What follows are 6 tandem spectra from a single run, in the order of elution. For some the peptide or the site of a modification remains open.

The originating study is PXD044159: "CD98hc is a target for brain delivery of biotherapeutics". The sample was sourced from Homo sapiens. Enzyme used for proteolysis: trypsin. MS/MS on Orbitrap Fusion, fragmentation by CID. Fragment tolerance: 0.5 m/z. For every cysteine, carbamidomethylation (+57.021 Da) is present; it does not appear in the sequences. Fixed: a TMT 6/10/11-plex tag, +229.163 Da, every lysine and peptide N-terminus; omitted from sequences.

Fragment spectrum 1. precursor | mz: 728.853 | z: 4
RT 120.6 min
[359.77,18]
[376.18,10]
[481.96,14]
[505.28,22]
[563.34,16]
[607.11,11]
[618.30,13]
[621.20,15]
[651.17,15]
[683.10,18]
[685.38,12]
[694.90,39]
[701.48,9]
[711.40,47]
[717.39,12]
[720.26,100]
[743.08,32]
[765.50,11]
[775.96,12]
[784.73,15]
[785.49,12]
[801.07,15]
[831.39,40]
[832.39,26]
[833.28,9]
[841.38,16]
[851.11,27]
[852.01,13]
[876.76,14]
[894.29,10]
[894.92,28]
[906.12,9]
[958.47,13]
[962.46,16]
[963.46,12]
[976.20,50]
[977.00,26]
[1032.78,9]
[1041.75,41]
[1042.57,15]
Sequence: VEYPIMYSTDPENGHIFNCIQR
Assignment confidence: highly likely
Labelled peaks:
y12++	743.08
y14++	851.11
y15++	894.29
y16++	976.20
y16+++	651.17
y17++	1041.75
b3	621.20
b5	831.39
b6	962.46
b5 iso1	832.39
b6 iso1	963.46

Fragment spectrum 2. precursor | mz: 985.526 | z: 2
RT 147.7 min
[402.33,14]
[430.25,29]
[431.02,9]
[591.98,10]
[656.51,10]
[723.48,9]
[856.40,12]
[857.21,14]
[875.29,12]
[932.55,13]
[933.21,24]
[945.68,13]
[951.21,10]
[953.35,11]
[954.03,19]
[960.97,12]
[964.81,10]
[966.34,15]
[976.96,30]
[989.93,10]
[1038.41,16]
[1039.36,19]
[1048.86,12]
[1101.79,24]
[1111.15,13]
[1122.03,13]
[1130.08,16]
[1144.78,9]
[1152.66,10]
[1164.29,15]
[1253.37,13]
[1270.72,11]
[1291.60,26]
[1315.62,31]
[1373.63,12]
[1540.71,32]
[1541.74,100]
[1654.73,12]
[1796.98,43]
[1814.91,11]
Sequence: SLPEYLYSSGLLQDR
Assignment confidence: highly likely
Labelled peaks:
y8	875.29
y9	1038.41
y13	1540.71
b2	430.25
b4	656.51
b6	932.55
a2	402.33
prec-H2O++	976.96

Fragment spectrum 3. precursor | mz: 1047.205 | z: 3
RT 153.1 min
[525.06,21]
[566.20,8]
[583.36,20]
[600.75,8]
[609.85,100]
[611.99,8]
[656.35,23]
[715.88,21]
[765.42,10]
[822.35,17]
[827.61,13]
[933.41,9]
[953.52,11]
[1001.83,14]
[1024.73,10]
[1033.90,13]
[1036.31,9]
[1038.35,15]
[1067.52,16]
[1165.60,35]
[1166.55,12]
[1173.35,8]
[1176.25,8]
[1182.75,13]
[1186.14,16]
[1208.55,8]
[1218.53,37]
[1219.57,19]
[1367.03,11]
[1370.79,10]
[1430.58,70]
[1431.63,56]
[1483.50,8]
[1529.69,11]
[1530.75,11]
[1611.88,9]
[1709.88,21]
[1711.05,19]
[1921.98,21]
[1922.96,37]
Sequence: VAQQPLSLVGCEVVPDPSPDHLYSFR
Assignment confidence: highly likely
Labelled peaks:
y6	822.35
y10	1218.53
y10++	609.85
y12	1430.58
y12++	715.88
y13	1529.69
y13++	765.42
y24++	1370.79
b4	656.35
b7	953.52
b9	1165.60
b9++	583.36
b10++	611.99
b14	1709.88
b16	1921.98
b25++	1483.50
b9 iso1	1166.55
y10 iso1	1219.57
y12 iso1	1431.63
y13 iso1	1530.75
b14 iso1	1711.05

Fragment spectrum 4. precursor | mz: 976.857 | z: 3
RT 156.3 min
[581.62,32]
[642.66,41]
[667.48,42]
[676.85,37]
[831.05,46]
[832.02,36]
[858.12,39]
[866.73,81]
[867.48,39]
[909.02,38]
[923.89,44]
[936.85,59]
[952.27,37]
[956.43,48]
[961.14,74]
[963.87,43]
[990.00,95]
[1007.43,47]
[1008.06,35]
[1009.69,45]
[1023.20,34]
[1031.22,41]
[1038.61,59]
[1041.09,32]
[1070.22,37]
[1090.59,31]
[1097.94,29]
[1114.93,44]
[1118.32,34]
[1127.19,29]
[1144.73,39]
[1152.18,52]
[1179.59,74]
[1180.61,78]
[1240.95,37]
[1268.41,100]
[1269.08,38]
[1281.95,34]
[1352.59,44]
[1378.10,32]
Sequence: APPYQEPPWGGPATAPYSLETLK
Assignment confidence: about even
Labelled peaks:
y8	1179.59
y17++	1007.43
b10	1352.59
b16++	923.89
y19-H2O++	1127.19

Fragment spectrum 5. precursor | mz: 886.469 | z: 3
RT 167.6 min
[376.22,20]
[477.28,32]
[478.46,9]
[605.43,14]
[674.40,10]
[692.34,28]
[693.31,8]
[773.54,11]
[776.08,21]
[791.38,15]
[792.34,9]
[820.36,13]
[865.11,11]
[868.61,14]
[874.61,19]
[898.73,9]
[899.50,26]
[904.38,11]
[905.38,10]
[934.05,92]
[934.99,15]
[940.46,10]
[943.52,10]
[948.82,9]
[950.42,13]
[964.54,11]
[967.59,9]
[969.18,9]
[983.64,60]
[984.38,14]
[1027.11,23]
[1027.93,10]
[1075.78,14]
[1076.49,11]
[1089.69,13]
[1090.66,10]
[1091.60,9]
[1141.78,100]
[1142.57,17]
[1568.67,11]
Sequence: NDTFLGSTECTLGQIVSQTK
Assignment confidence: highly likely
Labelled peaks:
y1	376.22
y2	477.28
y3	605.43
y4	692.34
y5	791.38
y6	904.38
y8	1089.69
b5	820.36
b7	964.54
b12	1568.67
b15++	934.05
b16++	983.64
b17++	1027.11
b19++	1141.78
y4-H2O	674.40
b12-H2O++	776.08
b14-H2O++	868.61
y2 iso1	478.46
y4 iso1	693.31
y5 iso1	792.34
y8 iso1	1090.66

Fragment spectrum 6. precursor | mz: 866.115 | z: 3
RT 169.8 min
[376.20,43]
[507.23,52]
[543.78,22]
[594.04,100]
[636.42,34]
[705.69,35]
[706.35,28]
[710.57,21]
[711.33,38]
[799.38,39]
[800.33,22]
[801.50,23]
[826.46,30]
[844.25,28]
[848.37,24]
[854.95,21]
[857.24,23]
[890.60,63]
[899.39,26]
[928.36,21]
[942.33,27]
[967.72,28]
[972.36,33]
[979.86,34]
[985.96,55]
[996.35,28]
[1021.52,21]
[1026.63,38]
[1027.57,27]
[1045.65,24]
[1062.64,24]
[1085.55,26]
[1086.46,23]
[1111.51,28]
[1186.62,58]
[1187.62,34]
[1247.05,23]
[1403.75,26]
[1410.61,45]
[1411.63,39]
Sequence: WDEALQLTPNDATLYEMK
Assignment confidence: highly likely
Labelled peaks:
y1	376.20
y2	507.23
y3	636.42
y4	799.38
y10	1410.61
y10++	705.69
b5	844.25
b6	972.36
b7	1085.55
b8	1186.62
b14++	899.39
b16++	1045.65
b17++	1111.51
b14-H2O++	890.60
y4 iso1	800.33
b7 iso1	1086.46
b8 iso1	1187.62
y10 iso1	1411.63